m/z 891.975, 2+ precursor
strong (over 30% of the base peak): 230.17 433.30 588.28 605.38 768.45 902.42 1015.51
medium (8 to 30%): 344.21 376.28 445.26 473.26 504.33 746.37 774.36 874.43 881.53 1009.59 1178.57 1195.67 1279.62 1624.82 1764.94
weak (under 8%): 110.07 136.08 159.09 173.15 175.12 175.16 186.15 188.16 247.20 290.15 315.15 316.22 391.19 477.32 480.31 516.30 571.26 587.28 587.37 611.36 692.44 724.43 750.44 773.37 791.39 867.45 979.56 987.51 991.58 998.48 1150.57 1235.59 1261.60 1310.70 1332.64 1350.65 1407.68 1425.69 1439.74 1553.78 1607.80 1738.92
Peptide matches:
1. [+229.1629]-NEDWQLYTAGK[+229.1629] (confidence 99%)
Intensity explained: 86%; Bonds covered: 10 of 10; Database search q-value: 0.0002; Protein: Probable malate:quinone oxidoreductase 2 (mqo2, P65424); Position in protein: 386-396; Taxon: Staphylococcus aureus; Order taken from the database: none
Peak assignments:
- b3, 588.28
- cleaved tag, 230.17
- b5, 902.42
- y5, 768.45
- y4, 605.38
- y2, 433.30
- b6, 1015.51
- y6, 881.53
- y3, 504.33
- y8, 1195.67
- b4, 774.36
- b7, 1178.57
- b1, 344.21
- y1, 376.28
- b2, 473.26
- a5, 874.43
- y7, 1009.59
- a2, 445.26
- b8, 1279.62
- a4, 746.37
- y9, 1310.70
- a6, 987.51
- a7, 1150.57
- a1, 316.22
- y10, 1439.74
- b8-H2O, 1261.60
- b9, 1350.65
- b9-H2O, 1332.64
- b10, 1407.68
- imm. Y, 136.08
- b3-NH3, 571.26
- imm. W, 159.09
- internal-WQ, 315.15
- y7-H2O, 991.58
- y5-H2O, 750.44
- y4-H2O, 587.37
- b6-NH3, 998.48

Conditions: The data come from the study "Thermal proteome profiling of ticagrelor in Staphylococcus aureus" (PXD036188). Sample origin: Staphylococcus aureus. Experimental condition: tmt mix: ticagrelor doses and temperatures (2D thermal proteome profiling). The enzyme used for digestion was trypsin. Acquisition instrument: Q Exactive.